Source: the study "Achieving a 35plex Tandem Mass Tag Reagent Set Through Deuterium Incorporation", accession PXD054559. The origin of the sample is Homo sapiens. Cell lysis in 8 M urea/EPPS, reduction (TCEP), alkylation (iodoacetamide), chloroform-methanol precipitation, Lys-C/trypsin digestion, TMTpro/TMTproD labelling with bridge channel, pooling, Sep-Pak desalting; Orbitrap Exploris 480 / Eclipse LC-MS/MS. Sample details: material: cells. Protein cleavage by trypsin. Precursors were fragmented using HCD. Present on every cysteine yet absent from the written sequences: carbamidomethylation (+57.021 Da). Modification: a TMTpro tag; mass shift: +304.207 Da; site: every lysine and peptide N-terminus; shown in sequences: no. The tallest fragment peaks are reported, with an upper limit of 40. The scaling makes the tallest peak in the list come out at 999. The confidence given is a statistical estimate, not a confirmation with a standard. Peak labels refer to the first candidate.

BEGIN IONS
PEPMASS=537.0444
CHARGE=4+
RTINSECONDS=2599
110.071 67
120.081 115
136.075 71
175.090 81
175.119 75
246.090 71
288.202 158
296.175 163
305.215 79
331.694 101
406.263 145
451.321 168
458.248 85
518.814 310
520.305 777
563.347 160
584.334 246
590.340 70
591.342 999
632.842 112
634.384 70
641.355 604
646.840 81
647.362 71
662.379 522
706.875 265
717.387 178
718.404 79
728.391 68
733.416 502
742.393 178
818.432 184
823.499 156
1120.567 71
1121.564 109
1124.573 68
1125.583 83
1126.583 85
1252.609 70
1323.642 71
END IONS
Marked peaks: 451.321 = y1+, 823.499 = y4+, 518.814 = y6++, 584.334 = y7++, 641.355 = y8++, 706.875 = y9++, 742.393 = y10++, 406.263 = b1+, 520.305 = b2+, 591.342 = b3+, 662.379 = b4+, 733.416 = b5+, 632.842 = y8-NH3++, 563.347 = a3+, 634.384 = a4+, 246.090 = int MN, 458.248 = int GRPF, 120.081 = F immonium, 305.215 = tag ion
Top candidate: TNAAAMNMGRPFQK, high, 99%
Mods: only the fixed ones
Theoretical neutral mass: 2144.1480 Da
Intensity explained: 74%
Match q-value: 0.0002
Taxon: Homo sapiens
Measured neutral mass: 2144.148 Da
Residues the ladder does not order: G9-R10, P11-Q13